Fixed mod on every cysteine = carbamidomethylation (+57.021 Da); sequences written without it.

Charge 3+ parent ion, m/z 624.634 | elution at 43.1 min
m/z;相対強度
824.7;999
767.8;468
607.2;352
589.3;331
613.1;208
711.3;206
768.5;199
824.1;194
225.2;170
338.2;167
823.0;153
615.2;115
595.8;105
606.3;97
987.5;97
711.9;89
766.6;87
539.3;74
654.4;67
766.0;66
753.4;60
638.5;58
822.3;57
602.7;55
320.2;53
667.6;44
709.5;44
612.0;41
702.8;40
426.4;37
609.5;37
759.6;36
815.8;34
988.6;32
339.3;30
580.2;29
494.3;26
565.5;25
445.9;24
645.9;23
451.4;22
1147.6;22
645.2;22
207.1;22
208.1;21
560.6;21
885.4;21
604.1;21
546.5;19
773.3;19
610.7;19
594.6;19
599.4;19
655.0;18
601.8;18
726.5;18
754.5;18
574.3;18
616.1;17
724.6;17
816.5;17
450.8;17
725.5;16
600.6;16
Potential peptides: {"SHLLNCCPHDVLSGTR(+6)": "99%"}
Mods: a heavy SILAC label on R16
Theoretical neutral mass: 1870.8874 Da
Backbone bonds with an ion: 12 of 15
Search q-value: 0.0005
Protein: Putative RNA-binding protein Luc7-like 2 (Luc7l2, Q7TNC4)
Position in protein: 38-53
Order not fixed by the main ion series: S13-R16
What each peak is: 207.1 is b2-H2O, 225.2 is b2, 338.2 is b3, 426.4 is y4, 445.9 is y8^2, 494.3 is y9^2, 539.3 is y5, 595.8 is y15^3, 638.5 is y6, 654.4 is y11^2, 711.3 is y12^2, 753.4 is y7, 754.5 is y7 M+1, 767.8 is y13^2 or b13^2, 824.7 is y14^2, 885.4 is b7, 987.5 is y9, 988.6 is y9 M+1, 1147.6 is y10

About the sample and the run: Origin (species): Mus musculus. Recorded for this sample: strain: TtT/GF; material: cultured cells; silac mix: vehicle (light) and TGFβ (heavy); fraction: fraction 14. The protease here was trypsin. The mass spectrometer used for acquisition was LTQ Orbitrap. Low-resolution MS/MS; allow 0.5 m/z on fragment masses.